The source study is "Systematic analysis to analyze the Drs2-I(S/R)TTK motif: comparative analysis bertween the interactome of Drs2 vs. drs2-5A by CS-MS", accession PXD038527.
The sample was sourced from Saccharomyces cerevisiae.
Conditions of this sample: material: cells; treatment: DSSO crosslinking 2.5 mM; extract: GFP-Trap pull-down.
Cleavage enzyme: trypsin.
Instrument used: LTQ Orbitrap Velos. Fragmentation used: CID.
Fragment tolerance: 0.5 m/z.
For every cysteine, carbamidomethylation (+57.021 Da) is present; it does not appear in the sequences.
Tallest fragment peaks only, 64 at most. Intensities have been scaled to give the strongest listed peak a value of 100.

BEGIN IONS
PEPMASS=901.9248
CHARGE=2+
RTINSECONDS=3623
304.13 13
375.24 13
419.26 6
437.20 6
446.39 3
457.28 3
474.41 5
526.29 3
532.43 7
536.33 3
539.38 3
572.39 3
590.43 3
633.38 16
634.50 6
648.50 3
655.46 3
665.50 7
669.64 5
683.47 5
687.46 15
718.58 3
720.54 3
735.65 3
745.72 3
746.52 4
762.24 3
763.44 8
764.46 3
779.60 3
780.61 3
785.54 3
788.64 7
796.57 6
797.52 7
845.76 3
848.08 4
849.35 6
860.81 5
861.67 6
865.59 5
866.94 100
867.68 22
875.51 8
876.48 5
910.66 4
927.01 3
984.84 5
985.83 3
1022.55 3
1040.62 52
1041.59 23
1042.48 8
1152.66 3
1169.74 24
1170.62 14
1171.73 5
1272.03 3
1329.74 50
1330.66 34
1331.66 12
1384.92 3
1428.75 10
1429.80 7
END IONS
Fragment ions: 1040.62 is y8; 1329.74 is y10; 1330.66 is y10 isotope; 1169.74 is y9; 1041.59 is y8 isotope; 633.38 is y5; 304.13 is y2; 375.24 is b3; 1428.75 is y11; 763.44 is b6; 875.51 is y7-H2O; 532.43 is y4; 788.64 is y12^2+; 1429.80 is y11 isotope; 665.50 is y10^2+; 796.57 is y6; 419.26 is y3; 474.41 is b4; 746.52 is b6-NH3; 910.66 is b7; 1384.92 is b11; 764.46 is b6 isotope; 446.39 is a4; 1022.55 is y8-H2O; 457.28 is b4-NH3
Plausible peptides:
- LNFVCEFPYTLDER, 99%
Calculated monoisotopic mass: 1801.8345 Da | Mass error: +0.3 ppm | Backbone bonds with an ion: 11 of 13 | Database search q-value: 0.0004 | Protein match: Rho-GTPase-activating protein RGD3 (RGD3, P38870) | Residues: 194-207 | Taxon: Saccharomyces cerevisiae | Precursor neutral mass: 1801.835 Da | Residues the ladder does not order: L1-N2, E13-R14